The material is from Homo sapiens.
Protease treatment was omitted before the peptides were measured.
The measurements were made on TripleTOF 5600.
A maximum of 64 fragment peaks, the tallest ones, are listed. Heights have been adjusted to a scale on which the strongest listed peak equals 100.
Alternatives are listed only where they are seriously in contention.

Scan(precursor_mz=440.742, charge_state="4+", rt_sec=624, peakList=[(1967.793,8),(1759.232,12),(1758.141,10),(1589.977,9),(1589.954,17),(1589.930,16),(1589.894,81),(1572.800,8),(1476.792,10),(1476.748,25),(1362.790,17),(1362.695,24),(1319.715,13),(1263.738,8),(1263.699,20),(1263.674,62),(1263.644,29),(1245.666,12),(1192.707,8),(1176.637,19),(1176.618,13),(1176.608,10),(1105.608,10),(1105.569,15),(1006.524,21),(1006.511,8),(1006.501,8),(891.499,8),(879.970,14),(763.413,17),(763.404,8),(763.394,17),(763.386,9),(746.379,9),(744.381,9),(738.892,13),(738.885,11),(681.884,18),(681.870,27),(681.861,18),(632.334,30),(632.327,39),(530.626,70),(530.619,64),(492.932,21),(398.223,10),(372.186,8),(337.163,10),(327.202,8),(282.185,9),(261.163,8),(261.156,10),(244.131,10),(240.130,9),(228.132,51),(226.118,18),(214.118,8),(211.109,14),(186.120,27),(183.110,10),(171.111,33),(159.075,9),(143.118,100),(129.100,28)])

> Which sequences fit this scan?
GILNVSAVDKSTGKENK [99%]

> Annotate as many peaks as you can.
261.156 y2
226.118 y6+++
763.394 y7
891.499 y8
1006.511 y9
1105.569 y10
1176.618 y11
1263.644 y12
632.334 y12++
1362.695 y13
681.861 y13++
1476.748 y14
738.885 y14++
492.932 y14+++
1589.894 y15
530.619 y15+++
171.111 b2
129.100 y1-H2O
244.131 y2-NH3
372.186 y3-H2O
746.379 y7-NH3
1245.666 y12-H2O
1572.800 y15-NH3
143.118 a2
159.075 internal SA
186.120 internal GK
214.118 internal NV
228.132 internal LN
327.202 internal LNV

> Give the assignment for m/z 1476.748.
m/z 1476.748: y14, the last 14 residues (NVSAVDKSTGKENK), charge 1+.

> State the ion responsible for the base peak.
You are looking at a2 at m/z 143.118, which corresponds to the first 2 residues (GI), charge 1+, minus CO.